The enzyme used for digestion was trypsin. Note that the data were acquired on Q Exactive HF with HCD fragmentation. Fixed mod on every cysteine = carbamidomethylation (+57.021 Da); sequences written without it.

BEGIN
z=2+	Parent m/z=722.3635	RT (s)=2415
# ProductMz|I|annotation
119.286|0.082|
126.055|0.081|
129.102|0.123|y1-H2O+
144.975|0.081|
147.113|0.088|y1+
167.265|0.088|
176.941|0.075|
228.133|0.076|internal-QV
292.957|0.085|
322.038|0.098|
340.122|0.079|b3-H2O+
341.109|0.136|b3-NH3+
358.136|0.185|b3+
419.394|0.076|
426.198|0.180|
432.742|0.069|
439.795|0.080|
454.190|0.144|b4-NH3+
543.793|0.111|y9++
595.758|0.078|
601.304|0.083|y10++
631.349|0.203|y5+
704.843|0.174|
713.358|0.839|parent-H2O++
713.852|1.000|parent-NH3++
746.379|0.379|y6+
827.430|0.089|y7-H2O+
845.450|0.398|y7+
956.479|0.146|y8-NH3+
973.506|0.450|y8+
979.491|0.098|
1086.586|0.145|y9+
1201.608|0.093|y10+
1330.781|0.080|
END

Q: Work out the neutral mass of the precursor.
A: The neutral mass is 1442.712 Da, from (m/z − 1.00728) × 2.

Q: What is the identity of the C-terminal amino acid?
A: Residue: lysine (K).

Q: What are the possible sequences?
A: QNDIQVDNDRVK
Confidence: high, 99%
Other possibilities: -

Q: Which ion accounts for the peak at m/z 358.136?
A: It is b3+ at m/z 358.136: the first 3 residues (QND), charge 1+.

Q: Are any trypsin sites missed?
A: Uncut after R10; total 1.

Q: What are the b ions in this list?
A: b3.

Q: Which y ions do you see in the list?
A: y1, y5, y6, y7, y8, y9 and y10.